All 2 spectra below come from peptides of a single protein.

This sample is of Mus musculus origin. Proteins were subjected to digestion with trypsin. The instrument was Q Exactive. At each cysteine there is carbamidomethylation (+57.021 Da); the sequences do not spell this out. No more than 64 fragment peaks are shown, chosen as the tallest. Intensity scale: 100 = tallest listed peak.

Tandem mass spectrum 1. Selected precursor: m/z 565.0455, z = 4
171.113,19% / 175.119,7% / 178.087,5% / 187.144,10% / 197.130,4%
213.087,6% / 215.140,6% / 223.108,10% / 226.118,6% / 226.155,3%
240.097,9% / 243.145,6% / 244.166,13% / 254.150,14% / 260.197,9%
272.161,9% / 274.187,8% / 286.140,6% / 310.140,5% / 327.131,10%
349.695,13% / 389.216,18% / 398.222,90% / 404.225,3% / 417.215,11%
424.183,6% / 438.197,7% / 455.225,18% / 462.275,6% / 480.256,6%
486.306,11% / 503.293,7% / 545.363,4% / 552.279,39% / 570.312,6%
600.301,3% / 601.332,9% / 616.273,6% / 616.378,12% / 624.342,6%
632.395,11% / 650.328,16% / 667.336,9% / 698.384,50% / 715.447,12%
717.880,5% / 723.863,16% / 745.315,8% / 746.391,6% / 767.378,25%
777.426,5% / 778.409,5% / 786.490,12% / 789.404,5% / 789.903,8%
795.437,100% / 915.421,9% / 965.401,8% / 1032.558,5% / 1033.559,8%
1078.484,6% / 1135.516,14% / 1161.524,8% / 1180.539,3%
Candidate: AVDEKGWEYGITIPPDNKPK
Confidence: high
Identified fragments: y2 at 244.17, y4 at 486.31, y5 at 601.33, y6 at 698.38, y6++ at 349.70, y7 at 795.44, y7++ at 398.22, b2 at 171.11, b3 at 286.14, b6 at 600.30, b8 at 915.42, b9 at 1078.48, b10 at 1135.52, y2-H2O at 226.16, y7-H2O at 777.43, y7-NH3 at 778.41, y7-H2O++ at 389.22, int. IT-CO at 187.14, int. IT-H2O at 197.13, int. PD at 213.09, int. IT at 215.14, int. NK at 243.15, int. GIT-H2O at 254.15, int. GIT at 272.16, int. PPD at 310.14, int. PDN at 327.13, int. PPDN at 424.18, int. PDNK at 455.23, int. PPDNK at 552.28

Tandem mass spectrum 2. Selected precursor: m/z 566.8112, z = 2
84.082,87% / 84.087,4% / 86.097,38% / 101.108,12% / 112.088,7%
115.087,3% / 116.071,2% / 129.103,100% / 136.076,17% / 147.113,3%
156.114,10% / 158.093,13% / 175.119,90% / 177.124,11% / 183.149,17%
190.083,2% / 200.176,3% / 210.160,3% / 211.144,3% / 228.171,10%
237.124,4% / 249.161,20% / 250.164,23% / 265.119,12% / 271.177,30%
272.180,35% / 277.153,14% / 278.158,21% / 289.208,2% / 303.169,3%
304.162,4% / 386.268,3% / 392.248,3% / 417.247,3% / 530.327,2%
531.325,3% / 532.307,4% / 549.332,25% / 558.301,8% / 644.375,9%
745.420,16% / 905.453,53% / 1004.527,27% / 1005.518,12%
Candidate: KVCTNIIER
Confidence: high
Identified fragments: y1 at 175.12, y2 at 304.16, y3 at 417.25, y4 at 530.33, y5 at 644.38, y6 at 745.42, y7 at 905.45, y8 at 1004.53, b2 at 228.17, y1-NH3 at 158.09, b2-H2O at 210.16, b2-NH3 at 211.14, a1 at 101.11, a2 at 200.18, precursor-NH3++ at 558.30, immonium K-NH3 at 84.08, immonium L/I at 86.10, immonium R-NH3 at 112.09

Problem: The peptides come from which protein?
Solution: Myoferlin (Myof, Q69ZN7).